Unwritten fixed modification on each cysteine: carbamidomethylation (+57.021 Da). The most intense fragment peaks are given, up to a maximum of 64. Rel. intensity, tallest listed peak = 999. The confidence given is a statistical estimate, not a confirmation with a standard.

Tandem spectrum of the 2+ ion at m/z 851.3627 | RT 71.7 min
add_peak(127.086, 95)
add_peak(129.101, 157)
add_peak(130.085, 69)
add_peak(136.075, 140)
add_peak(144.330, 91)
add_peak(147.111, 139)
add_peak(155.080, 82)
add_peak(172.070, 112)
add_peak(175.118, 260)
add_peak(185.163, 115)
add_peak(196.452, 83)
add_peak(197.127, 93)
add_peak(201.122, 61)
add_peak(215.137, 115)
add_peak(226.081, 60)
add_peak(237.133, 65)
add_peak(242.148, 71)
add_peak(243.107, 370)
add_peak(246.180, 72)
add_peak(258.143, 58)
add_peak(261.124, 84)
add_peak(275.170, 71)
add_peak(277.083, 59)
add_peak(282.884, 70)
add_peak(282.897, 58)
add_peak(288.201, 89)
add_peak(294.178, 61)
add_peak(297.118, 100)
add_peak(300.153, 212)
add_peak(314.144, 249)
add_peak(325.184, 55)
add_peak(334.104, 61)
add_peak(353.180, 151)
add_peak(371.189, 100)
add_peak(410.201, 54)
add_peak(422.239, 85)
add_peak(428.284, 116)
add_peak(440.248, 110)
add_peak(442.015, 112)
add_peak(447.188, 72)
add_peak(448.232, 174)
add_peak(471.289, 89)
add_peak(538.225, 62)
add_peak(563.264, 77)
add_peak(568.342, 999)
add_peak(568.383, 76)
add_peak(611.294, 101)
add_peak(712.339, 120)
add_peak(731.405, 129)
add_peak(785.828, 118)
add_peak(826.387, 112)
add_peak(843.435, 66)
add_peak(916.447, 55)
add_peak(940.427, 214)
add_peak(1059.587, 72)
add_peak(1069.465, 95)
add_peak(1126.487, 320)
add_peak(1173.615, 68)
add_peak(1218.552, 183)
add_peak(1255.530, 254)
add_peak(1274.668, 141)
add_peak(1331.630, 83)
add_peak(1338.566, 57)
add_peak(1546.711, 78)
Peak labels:
  175.118 y1
  288.201 y2
  448.232 y3
  611.294 y4
  712.339 y5
  826.387 y6
  940.427 y7
  1069.465 y8
  1126.487 y9
  1255.530 y10
  300.153 b3
  447.188 b4
  1338.566 y11-64
  334.104 int. M(+15.99)EG
  136.075 Y immonium
Ranking:
#1 ADIM(+15.99)EGENNTYCIR	firm
Calculated mass: 1700.7134 Da | Cleavages seen: 11 of 13
Looks chimeric with: NGAALTNSIQYPPVQK (2+), giving y1 147.111, b2 172.070, b3 243.107, y2 275.170, b4 314.144, y4 471.289, y5 568.342, y6 731.405, y10 1173.615, y11 1274.668

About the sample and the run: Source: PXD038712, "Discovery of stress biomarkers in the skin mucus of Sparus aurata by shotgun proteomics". Sampled organism(s): Sparus aurata. The sample: material: skin mucus; treatment: repeated net-handling. Digestion of the proteins employed trypsin. The peptides were measured on Q Exactive.